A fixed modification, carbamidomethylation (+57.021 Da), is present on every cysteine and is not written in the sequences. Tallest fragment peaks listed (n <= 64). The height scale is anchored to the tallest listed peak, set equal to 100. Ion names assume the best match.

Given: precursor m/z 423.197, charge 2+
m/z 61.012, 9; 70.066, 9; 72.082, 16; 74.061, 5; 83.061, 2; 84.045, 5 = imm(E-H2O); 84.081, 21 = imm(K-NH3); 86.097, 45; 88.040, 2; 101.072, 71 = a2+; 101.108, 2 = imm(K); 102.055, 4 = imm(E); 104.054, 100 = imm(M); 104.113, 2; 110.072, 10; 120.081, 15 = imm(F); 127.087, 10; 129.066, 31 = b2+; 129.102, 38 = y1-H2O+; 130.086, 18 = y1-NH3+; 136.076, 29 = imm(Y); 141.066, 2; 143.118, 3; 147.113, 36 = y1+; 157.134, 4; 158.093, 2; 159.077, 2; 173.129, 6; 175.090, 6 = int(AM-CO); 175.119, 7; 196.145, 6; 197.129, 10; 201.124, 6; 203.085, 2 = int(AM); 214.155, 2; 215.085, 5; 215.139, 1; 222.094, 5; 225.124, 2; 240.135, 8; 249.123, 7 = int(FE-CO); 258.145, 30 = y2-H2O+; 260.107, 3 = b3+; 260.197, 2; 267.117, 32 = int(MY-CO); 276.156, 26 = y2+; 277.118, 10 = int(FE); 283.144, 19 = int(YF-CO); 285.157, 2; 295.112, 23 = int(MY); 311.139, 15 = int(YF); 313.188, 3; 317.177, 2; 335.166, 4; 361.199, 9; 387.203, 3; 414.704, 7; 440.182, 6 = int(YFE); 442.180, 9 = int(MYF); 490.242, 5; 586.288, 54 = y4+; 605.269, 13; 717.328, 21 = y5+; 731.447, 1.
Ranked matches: {"GAMYFEK": "90%"}
Mods: none
Theoretical neutral mass: 844.3789 Da
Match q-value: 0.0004
Order taken from the database: G1-A2, Y4-F5

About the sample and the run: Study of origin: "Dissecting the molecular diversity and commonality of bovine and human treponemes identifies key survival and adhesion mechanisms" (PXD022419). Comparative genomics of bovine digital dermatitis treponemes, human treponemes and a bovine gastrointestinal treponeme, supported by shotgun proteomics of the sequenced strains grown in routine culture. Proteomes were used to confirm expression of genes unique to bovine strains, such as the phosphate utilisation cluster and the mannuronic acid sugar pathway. Recorded for this sample: organism: Treponema phagedenis; material: cell pellet. Enzyme used for proteolysis: trypsin. MS/MS acquired on Q Exactive.